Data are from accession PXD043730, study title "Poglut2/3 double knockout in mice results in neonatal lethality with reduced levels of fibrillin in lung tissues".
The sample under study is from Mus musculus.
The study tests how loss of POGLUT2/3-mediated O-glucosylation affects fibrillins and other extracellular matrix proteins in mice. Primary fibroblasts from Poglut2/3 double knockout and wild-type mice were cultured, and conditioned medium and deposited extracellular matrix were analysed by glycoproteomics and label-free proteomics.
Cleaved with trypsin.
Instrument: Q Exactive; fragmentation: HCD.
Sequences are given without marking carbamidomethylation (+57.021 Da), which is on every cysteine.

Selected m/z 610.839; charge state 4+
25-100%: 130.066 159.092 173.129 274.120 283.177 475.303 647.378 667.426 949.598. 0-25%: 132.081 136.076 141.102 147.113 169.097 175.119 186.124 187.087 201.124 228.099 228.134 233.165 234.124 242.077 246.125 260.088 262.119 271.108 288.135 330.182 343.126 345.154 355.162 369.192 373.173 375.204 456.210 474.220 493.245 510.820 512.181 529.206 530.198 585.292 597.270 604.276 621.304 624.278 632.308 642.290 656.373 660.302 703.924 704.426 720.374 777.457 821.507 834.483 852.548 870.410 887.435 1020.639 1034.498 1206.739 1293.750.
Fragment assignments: y1 +K at 147.11, y6 at 667.43, y8 +GK at 852.55, y9 +P at 949.60, y9^2+ at 475.30, y10 +A at 1020.64, y10^2+ at 510.82, y12 +SW at 1293.75, y12^2+ at 647.38, y13^2+ +I at 703.92, y14^2+ +F at 777.46, y15^2+ +N at 834.48, b2 +WT at 288.14, b6 at 660.30, b8 +IN at 887.44, b9 +F at 1034.50, y2-H2O at 186.12, b5-H2O at 529.21, b6-H2O at 642.29, b8-NH3 at 870.41, a6 at 632.31, internal-AP-CO at 141.10, internal-AP at 169.10, internal-SI-CO at 173.13, internal-SI at 201.12, internal-IN at 228.13, internal-NF-CO at 234.12, internal-DGS-H2O at 242.08, internal-SW-CO at 246.13, internal-DGS at 260.09, internal-NF at 262.12, internal-SW at 274.12, internal-PGK at 283.18, internal-SWA at 345.15, internal-DGSI at 373.17, internal-INF at 375.20, immonium W at 159.09, y13^2+ M+1 at 704.43
Candidates, best first:
  WTDGSIINFISWAPGKPRPIGK, 0.99
Intensity explained: 73%
Cleavages seen: 11 of 21
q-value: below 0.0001
Protein match: C-type mannose receptor 2 (Mrc2, Q64449)
Protein positions: 901-922
Taxon: Mus musculus
Measured neutral mass: 2439.327 Da
Residues the ladder does not order: W1-T2, D3-I6, S11-W12, G15-K16, P17-G21